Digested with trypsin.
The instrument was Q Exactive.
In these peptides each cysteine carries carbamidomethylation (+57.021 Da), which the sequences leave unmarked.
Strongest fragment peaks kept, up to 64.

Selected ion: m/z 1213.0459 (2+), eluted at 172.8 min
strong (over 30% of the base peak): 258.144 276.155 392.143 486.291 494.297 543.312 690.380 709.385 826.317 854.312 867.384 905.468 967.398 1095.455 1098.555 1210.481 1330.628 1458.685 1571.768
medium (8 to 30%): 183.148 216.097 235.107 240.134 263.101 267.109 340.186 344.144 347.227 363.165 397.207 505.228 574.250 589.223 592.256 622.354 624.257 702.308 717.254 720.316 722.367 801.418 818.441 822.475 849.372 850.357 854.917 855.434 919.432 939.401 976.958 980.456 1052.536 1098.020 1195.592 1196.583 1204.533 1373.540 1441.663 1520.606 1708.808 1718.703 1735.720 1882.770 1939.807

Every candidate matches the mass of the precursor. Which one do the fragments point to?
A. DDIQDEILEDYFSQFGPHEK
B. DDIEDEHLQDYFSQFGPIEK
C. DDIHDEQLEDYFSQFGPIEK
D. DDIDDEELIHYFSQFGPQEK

Answer: B
Compare the matched b and y ions: 3 for A, 25 for B, 17 for C and 3 for D.

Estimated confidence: 0.99
Fragment annotation:
* 216.097 = int. SQ
* 235.107 = int. FS
* 258.144 = y2-H2O
* 267.109 = int. EH
* 276.155 = y2
* 340.186 = int. PIE
* 344.144 = b3
* 363.165 = int. FSQ
* 397.207 = int. GPIE
* 486.291 = y4
* 543.312 = y5
* 690.380 = y6
* 717.254 = b6
* 801.418 = y7-NH3
* 818.441 = y7
* 826.317 = a7
* 854.312 = b7
* 854.917 = y14++
* 905.468 = y8
* 919.432 = y15++
* 939.401 = a8
* 967.398 = b8
* 976.958 = y16++
* 1052.536 = y9
* 1095.455 = b9
* 1098.020 = y18++
* 1204.533 = precursor-NH3++
* 1210.481 = b10
* 1330.628 = y11
* 1373.540 = b11
* 1441.663 = y12-NH3
* 1458.685 = y12
* 1520.606 = b12
* 1571.768 = y13
* 1735.720 = b14
* 1882.770 = b15
* 1939.807 = b16